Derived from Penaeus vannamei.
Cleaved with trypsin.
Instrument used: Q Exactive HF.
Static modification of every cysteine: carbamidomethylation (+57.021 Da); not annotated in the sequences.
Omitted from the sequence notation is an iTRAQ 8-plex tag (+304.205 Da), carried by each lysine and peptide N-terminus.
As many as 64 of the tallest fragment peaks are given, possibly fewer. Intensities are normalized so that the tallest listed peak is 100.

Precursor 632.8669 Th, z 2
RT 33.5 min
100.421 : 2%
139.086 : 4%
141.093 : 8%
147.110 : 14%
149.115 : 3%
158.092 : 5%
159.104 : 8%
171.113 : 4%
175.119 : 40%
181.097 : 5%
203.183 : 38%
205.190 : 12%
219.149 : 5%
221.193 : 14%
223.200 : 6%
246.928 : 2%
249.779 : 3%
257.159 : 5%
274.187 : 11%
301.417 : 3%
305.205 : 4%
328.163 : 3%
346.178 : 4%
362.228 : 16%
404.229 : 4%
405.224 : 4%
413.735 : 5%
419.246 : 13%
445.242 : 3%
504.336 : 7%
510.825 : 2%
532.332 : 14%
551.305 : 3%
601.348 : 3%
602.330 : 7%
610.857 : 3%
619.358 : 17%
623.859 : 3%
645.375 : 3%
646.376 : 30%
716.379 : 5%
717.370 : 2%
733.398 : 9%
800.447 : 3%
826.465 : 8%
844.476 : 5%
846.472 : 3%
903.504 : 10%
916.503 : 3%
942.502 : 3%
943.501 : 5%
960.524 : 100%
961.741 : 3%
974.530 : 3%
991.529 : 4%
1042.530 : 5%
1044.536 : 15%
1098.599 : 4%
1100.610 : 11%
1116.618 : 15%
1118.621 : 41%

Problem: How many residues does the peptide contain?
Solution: It has 9 residues.

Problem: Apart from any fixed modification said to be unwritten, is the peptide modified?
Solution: None to report.

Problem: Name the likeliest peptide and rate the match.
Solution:
1. GGINPTFVR (prob. 99%)

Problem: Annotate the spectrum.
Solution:
mz,ion
158.092,y1-NH3
175.119,y1
257.159,y2-NH3
274.187,y2
328.163,int. PTF-H2O
346.178,int. PTF
362.228,b1
404.229,y3-NH3
445.242,int. PTFV
504.336,a3
532.332,b3
601.348,y5-H2O
602.330,y5-NH3
619.358,y5
623.859,p-H2O^2
646.376,b4
716.379,y6-NH3
733.398,y6
826.465,b6-H2O
844.476,b6
846.472,y7
903.504,y8
974.530,b7-NH3

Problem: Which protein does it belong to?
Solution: Putative xanthine dehydrogenase-like (C7M84_017828, A0A3R7LTW6), residues 1265 to 1273.

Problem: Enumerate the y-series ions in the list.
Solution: y1, y2, y5, y6, y7 and y8.